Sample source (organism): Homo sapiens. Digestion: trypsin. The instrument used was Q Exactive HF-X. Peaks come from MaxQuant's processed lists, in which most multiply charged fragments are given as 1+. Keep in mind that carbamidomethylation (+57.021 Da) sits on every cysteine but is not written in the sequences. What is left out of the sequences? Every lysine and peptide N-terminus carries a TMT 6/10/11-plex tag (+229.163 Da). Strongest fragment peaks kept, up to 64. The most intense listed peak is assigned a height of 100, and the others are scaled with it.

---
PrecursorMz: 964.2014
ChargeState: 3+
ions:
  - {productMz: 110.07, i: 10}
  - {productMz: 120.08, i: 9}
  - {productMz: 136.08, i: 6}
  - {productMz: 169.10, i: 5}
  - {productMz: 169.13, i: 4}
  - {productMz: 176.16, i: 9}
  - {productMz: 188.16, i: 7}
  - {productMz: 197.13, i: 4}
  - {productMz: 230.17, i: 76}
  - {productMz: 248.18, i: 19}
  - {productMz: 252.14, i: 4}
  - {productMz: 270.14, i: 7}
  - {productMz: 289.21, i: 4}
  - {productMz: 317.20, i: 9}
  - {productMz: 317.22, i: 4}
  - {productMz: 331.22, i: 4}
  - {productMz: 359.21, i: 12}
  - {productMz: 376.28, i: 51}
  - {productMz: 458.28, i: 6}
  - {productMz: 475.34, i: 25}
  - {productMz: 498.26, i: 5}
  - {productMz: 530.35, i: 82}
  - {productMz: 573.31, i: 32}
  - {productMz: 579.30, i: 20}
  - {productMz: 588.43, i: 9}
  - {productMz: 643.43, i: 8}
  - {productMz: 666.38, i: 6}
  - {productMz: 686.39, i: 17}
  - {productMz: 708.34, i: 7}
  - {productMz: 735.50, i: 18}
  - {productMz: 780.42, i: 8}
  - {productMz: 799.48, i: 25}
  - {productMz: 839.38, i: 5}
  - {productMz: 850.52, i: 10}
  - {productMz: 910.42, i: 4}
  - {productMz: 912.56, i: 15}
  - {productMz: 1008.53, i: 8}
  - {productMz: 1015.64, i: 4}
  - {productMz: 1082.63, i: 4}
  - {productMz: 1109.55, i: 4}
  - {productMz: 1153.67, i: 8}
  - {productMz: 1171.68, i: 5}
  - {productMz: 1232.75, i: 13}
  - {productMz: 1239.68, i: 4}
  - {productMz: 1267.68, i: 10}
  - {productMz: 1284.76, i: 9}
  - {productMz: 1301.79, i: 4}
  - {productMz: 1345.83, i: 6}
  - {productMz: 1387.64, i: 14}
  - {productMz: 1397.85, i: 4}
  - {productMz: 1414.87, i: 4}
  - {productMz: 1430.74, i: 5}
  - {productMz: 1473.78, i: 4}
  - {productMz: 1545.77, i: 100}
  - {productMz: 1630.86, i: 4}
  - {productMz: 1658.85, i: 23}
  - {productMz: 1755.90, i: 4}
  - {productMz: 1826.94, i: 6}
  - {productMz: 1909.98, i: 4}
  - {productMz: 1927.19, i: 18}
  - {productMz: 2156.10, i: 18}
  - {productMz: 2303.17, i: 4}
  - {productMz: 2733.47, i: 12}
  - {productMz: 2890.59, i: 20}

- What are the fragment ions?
  - 376.28: y1
- 475.34: y2
- 588.43: y3
- 735.50: y4
- 850.52: y5
- 1232.75: y9
- 1345.83: y10
- 317.20: b1
- 579.30: b3
- 708.34: b4
- 839.38: b5
- 910.42: b6
- 1267.68: b7
- 1430.74: b8
- 1545.77: b9
- 1658.85: b10
- 1755.90: b11
- 1826.94: b12
- 2156.10: b15
- 2303.17: b16
- 1909.98: b13-H2O
- 289.21: a1
- 1239.68: a7
- 1630.86: a10
- 2890.59: p
- 169.10: int PA
- 252.14: int PAT-H2O
- 270.14: int PAT
- 498.26: int PATID
- 120.08: immonium F
- 136.08: immonium Y
- 230.17: tag ion

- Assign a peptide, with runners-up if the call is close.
  SFDEMAKYDLPATIDFIVK
Confidence in the match: very strong